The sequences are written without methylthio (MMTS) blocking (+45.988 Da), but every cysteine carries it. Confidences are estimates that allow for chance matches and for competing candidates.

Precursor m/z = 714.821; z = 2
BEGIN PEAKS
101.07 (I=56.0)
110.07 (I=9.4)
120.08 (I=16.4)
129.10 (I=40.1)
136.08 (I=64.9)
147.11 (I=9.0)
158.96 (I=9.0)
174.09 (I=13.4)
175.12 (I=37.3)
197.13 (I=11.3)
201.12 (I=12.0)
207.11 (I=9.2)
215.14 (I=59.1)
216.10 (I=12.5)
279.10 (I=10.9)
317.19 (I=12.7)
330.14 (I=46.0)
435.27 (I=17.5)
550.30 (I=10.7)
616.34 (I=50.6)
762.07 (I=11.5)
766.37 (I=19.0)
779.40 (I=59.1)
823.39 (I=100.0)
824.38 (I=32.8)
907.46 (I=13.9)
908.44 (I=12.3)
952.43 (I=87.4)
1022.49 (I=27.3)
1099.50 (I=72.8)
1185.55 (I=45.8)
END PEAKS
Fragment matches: [(175.12, "y1 +R"), (435.27, "y3 +FI"), (550.30, "y4 +D"), (766.37, "y6 +SE"), (823.39, "y7 +G"), (952.43, "y8 +E"), (1099.50, "y9 +F"), (330.14, "b3 +NSQ"), (174.09, "a2"), (216.10, "internal SQ"), (101.07, "Imm-Q"), (120.08, "Imm-F")]
ID: NSQFEGSEDFIR
How sure: almost certain
Lower-ranked matches: n/a
PTMs: none
Matched intensity: 49%
Cleavages seen: 7 of 11
Taxon: Saccharomyces cerevisiae
Observed mass: 1427.627 Da

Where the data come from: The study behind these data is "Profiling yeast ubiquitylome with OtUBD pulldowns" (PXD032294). The sample was prepared from Saccharomyces cerevisiae. Recorded for this sample: material: whole cell lysate, affinity pulldown eluate; medium: YPD; time: mid-exponential phase. The peptides result from digestion with trypsin. MS instrument: Q Exactive.